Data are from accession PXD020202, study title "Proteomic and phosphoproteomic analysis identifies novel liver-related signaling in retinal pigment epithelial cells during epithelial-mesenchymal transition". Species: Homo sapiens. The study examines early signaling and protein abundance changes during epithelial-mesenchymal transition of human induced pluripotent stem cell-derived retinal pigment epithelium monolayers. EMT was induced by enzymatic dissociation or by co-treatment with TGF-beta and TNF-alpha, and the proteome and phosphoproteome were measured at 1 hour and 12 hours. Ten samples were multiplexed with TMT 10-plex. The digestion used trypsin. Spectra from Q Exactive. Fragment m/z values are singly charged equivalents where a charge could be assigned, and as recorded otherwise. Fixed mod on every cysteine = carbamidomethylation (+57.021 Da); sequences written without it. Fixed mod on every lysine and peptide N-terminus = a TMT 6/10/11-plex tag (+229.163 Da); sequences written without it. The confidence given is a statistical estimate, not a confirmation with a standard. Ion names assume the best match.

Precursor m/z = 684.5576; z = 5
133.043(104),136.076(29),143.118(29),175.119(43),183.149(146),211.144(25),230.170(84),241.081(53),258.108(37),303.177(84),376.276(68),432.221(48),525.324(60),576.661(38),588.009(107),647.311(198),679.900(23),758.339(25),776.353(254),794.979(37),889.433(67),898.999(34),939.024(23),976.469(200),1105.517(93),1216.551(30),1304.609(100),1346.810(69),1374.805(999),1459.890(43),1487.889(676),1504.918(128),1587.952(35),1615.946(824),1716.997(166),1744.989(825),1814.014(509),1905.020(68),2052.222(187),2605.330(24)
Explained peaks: 133.043 -> C(cam) immonium | 175.119 -> y1 | 183.149 -> int(PL-CO) | 211.144 -> int(PL) | 230.170 -> intact tag | 258.108 -> int(QE) | 303.177 -> y2 | 432.221 -> y3 | 525.324 -> b7++ | 647.311 -> y5 | 758.339 -> y6-H2O | 776.353 -> y6 | 889.433 -> y7 | 976.469 -> y8 | 1105.517 -> y9 | 1216.551 -> y10-NH3 | 1304.609 -> y11 | 1346.810 -> a10 | 1374.805 -> b10 | 1459.890 -> a11 | 1487.889 -> b11 | 1587.952 -> a12 | 1615.946 -> b12 | 1716.997 -> a13 | 1744.989 -> b13 | 1905.020 -> b14
Top hit: RAPLRPEVPEIQECPIAQESLESQEQR
Probability correct: 99%
Elemental formula: C142[13C]4H241N42[15N]O49S | Mass error: +0.1 ppm | Matched intensity: 80% | Measured neutral mass: 3417.752 Da | Order not shown by the fragments: R1-E7, V8-E10, P15-I16, A17-Q18, S23-Q24